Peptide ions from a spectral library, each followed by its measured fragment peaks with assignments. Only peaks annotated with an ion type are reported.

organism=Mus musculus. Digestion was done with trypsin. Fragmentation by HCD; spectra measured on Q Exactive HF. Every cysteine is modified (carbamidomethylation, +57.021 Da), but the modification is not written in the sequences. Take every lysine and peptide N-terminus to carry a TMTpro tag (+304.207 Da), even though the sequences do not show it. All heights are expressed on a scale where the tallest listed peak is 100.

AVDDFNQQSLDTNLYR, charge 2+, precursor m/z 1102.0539
[120.081 15] (imm F)
[136.076 12] (imm Y)
[158.093 12] (y1-17)
[175.119 31] (y1)
[305.215 45] (cleaved tag)
[321.156 7] (y2-17)
[329.182 10] (internal-QSL)
[338.182 9] (y2)
[348.257 20] (a1)
[376.252 50] (b1)
[475.320 12] (b2)
[562.352 11] (a3)
[590.347 26] (b3)
[666.358 100] (y5)
[705.375 23] (b4)
[781.386 13] (y6)
[852.443 7] (b5)
[963.495 7] (y8-18)
[981.498 7] (y8)
[1498.729 19] (y12)
[1613.762 11] (y13)
Confidence: 99%

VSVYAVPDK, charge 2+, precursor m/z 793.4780
[136.076 20] (imm Y)
[305.215 49] (cleaved tag)
[376.288 16] (a1)
[404.283 33] (b1)
[451.321 100] (y1)
[473.305 7] (b2-18)
[491.316 25] (b2)
[562.389 7] (a3)
[572.373 8] (b3-18)
[590.384 19] (b3)
[663.401 68] (y3)
[753.449 26] (b4)
[762.468 8] (y4)
[824.486 37] (b5)
[923.555 14] (b6)
Confidence: 99%